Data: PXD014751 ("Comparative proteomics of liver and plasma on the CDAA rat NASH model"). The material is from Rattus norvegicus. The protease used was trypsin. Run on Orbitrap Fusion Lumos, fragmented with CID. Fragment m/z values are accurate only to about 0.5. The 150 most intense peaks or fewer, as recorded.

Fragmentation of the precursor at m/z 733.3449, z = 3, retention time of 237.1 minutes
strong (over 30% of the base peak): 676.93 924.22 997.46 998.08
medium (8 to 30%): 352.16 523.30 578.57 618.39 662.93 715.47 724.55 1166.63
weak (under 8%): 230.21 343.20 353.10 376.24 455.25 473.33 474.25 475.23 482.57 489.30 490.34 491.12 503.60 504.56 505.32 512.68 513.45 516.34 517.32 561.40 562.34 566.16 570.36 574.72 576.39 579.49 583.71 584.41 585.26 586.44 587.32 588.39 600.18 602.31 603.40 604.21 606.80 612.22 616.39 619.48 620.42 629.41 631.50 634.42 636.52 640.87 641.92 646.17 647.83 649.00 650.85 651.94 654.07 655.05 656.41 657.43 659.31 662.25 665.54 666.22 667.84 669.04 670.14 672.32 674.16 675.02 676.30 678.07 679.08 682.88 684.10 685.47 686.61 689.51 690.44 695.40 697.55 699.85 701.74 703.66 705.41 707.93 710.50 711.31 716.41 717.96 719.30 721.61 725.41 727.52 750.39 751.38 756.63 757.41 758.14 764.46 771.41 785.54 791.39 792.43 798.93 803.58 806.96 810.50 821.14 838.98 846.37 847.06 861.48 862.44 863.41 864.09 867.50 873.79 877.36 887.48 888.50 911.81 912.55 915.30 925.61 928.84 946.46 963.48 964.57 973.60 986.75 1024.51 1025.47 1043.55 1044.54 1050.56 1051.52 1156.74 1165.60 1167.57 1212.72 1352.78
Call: [TMT6plex]-DSSLGGDYMGVHPMGLFW (prob. 0.99)
PTMs: a TMT 6/10/11-plex tag on the N-terminus
Error: -2.1 ppm
Share of listed intensity explained: 33%
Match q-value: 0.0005
Protein: Bile acid-CoA:amino acid N-acyltransferase (Baat, Q63276)
Species: Rattus norvegicus
Cleavage: one end was not made by the enzyme
Residues whose order the peaks leave open: D1-G5, G6-D7, G10-V11, P13-M14
Fragment annotation:
mz,ion
352.16,y2
353.10,y2 13C
578.57,b9 2+
689.51,b5
724.55,b12 2+
750.39,y6
838.98,b14 2+
861.48,b7
867.50,b15 2+
887.48,y7
888.50,y7 13C
924.22,b16 2+
997.46,b17 2+
1024.51,b8
1025.47,b8 13C
1043.55,y9
1044.54,y9 13C